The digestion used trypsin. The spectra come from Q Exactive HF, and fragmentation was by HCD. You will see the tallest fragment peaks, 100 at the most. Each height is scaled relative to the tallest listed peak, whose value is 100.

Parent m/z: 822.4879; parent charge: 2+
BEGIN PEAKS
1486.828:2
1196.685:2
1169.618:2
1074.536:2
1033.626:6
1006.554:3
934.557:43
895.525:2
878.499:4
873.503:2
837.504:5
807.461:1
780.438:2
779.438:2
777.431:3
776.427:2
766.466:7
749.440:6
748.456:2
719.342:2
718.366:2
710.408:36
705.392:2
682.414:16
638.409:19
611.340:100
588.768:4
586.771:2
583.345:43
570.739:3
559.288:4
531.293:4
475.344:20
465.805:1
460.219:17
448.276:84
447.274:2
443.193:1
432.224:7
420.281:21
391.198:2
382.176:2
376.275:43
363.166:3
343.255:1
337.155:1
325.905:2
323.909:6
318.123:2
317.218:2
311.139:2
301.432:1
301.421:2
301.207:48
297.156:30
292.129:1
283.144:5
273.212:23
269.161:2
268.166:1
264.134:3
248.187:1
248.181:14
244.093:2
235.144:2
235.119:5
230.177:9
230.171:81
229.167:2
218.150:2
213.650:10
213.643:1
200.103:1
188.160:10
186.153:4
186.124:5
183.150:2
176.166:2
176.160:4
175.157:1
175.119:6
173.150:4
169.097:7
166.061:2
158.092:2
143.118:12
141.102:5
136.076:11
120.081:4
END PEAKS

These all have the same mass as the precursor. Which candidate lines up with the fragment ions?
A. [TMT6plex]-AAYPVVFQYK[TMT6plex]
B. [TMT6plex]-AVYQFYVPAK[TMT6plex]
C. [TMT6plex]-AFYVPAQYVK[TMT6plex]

C; [TMT6plex]-AFYVPAQYVK[TMT6plex]. A count of matched b and y ions gives 2 for A, 2 for B and 16 for C.

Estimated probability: 0.90
Peak identities:
ion	m/z
imm F	120.081
imm Y	136.076
int. PA-CO	141.102
int. PA	169.097
int. AQ	200.103
cleaved tag	230.171
int. QY-CO	264.134
int. VPA	268.166
a1	273.212
int. FY-CO	283.144
int. QY	292.129
int. PAQ	297.156
b1	301.207
int. FY	311.139
int. AQY	363.166
y1	376.275
int. QYV	391.198
a2	420.281
b2	448.276
int. PAQY	460.219
y2	475.344
int. PAQYV	559.288
a3	583.345
b3	611.340
y3	638.409
a4	682.414
b4	710.408
y4-H2O	748.456
y4-NH3	749.440
y4	766.466
b5	807.461
y5	837.504
b6	878.499
y6	934.557
b7	1006.554
y7	1033.626
b8	1169.618
y8	1196.685